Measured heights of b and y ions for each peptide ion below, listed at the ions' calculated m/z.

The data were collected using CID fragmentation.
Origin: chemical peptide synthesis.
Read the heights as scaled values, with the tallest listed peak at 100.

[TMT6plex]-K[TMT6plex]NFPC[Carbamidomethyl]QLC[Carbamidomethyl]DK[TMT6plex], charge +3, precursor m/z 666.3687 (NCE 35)
294.218 4 b1^2+
326.170 2 y3^2+
351.239 14 b2^2+
376.276 64 y1
424.773 48 b3^2+
473.300 11 b4^2+
491.303 21 y2
526.757 1 y6^2+
553.315 34 b5^2+
575.283 23 y7^2+
587.428 9 b1
617.344 100 b6^2+
648.818 4 y8^2+
651.333 64 y3
673.886 29 b7^2+
701.471 14 b2
753.902 18 b8^2+
764.417 41 y4
811.415 98 b9^2+
848.539 24 b3
892.476 11 y5
1052.507 7 y6
1105.623 3 b5
1149.559 25 y7
1233.681 2 b6
1296.628 2 y8
1346.766 2 b7
1410.671 2 y9

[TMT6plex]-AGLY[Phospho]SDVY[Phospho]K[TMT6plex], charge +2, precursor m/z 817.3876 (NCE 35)
301.207 21 b1
358.229 16 b2
376.276 23 y1
471.313 21 b3
619.305 27 y2
638.777 8 y7^2+
667.288 1 y8^2+
714.343 30 b4
718.374 100 y3
801.375 7 b5
833.401 13 y4
916.401 94 b6
920.433 30 y5
1015.470 21 b7
1163.462 16 y6
1258.500 17 b8
1276.547 11 y7
1333.568 26 y8

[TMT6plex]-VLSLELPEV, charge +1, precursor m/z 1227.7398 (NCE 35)
442.323 3 b2
529.355 6 b3
642.439 8 b4
771.481 62 b5
884.565 100 b6
981.618 2 b7
1110.661 9 b8

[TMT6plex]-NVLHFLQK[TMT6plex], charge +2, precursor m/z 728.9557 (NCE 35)
344.213 32 b1
376.276 45 y1
420.750 1 b5^2+
443.282 61 b2
451.276 2 y5^2+
477.292 1 b6^2+
504.334 32 y2
541.321 2 b7^2+
556.366 77 b3
557.353 16 y7^2+
617.418 55 y3
693.424 54 b4
764.487 75 y4
840.493 37 b5
901.546 100 y5
953.577 24 b6
1014.630 60 y6
1081.636 35 b7
1113.698 15 y7

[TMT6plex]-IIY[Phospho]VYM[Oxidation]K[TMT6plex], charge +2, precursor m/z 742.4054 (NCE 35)
343.254 100 b1
376.276 78 y1
456.338 42 b2
514.740 1 y5^2+
523.311 20 y2
571.282 7 y6^2+
686.374 41 y3
699.368 56 b3
785.443 20 y4
798.436 37 b4
961.500 34 b5
1028.473 36 y5
1108.535 32 b6
1141.557 98 y6

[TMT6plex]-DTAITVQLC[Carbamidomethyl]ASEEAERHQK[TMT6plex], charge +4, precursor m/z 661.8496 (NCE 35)
345.197 5 b1
376.276 8 y1
399.251 5 y4^2+
446.245 2 b2
463.772 3 y5^2+
471.914 1 y10^3+
499.291 6 y6^2+
504.334 3 y2
517.282 8 b3
525.258 11 y11^3+
562.953 13 y12^3+
563.812 15 y7^2+
605.639 11 y13^3+
628.333 11 y8^2+
630.366 27 b4
638.662 13 y14^3+
671.849 22 y9^2+
672.344 21 y15^3+
707.368 33 y10^2+
710.039 2 y16^3+
714.355 10 b17^3+
731.414 23 b5
733.718 3 y17^3+
757.041 12 b18^3+
767.400 4 y18^3+
787.383 100 y11^2+
797.494 2 y4
830.482 37 b6
843.925 63 y12^2+
907.954 34 y13^2+
957.489 4 y14^2+
958.541 16 b7
1002.499 2 b16^2+
1008.013 1 y15^2+
1071.625 6 b8

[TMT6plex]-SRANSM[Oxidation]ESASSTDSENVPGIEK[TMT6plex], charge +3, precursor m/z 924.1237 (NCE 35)
376.276 8 y1
386.742 8 y5^2+
436.276 1 y6^2+
473.303 3 b2
505.318 8 y2
511.250 3 b7^2+
590.285 2 b9^2+
601.335 3 y9^2+
618.402 4 y3
658.383 8 b4
675.424 7 y4
677.317 3 b11^2+
709.372 4 y11^2+
727.841 3 b12^2+
745.415 3 b5
772.477 100 y5
785.354 38 b13^2+
796.404 3 y13^2+
828.870 5 b14^2+
831.923 4 y14^2+
871.545 20 y6
875.439 3 y15^2+
892.451 32 b6
893.392 25 b15^2+
939.960 2 y16^2+
950.413 40 b16^2+
985.588 13 y7
999.947 63 b17^2+
1013.478 2 y17^2+
1021.493 4 b7
1048.474 3 b18^2+
1076.984 3 b19^2+
1108.525 1 b8
1114.015 2 y19^2+
1114.631 2 y8
1133.526 6 b20^2+
1149.534 2 y20^2+
1179.562 3 b9
1198.048 6 b21^2+
1201.663 13 y9
1227.584 2 y21^2+
1266.595 2 b10
1316.690 2 y10
1353.627 2 b11
1417.737 2 y11
1504.769 1 y12
1569.701 1 b13
1899.819 1 b16
1998.887 4 b17

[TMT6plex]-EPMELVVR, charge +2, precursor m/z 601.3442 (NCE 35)
175.119 7 y1
274.187 2 y2
359.213 57 b1
373.256 2 y3
422.241 1 y7^2+
456.266 2 b2
486.340 45 y4
587.306 17 b3
615.382 3 y5
716.349 52 b4
746.423 2 y6
829.433 31 b5
843.476 100 y7
928.501 37 b6
1027.570 23 b7

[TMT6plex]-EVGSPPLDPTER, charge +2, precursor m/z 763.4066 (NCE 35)
359.213 5 b1
458.281 7 b2
502.262 100 y4
515.303 3 b3
584.304 2 y11^2+
602.335 16 b4
909.524 2 b7
924.479 8 y8
1011.511 1 y9
1024.551 84 b8
1068.532 4 y10
1167.600 3 y11
1351.694 2 b11

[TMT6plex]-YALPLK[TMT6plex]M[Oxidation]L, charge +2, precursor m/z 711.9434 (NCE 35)
393.234 25 b1
423.770 2 y5^2+
464.271 47 b2
572.878 44 b6^2+
577.355 100 b3
636.395 5 y3
646.396 18 b7^2+
674.407 2 b4
749.479 2 y4
787.492 6 b5
846.532 75 y5
959.616 17 y6
1030.653 18 y7

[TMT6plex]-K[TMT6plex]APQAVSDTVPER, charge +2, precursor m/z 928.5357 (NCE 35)
401.214 16 y3
402.198 4 y7^2+
500.283 5 y4
527.345 7 b6^2+
570.861 4 b7^2+
587.428 57 b1
601.330 100 y5
628.374 10 b8^2+
658.465 39 b2
678.898 14 b9^2+
716.357 5 y6
728.432 8 b10^2+
755.518 1 b3
803.389 10 y7
841.480 5 b12^2+
883.577 9 b4
902.458 5 y8
954.614 9 b5
973.495 7 y9
1053.682 13 b6
1101.553 3 y10
1140.714 4 b7
1198.606 45 y11
1255.741 86 b8
1269.643 30 y12
1356.789 6 b9
1455.857 16 b10
1681.953 10 b12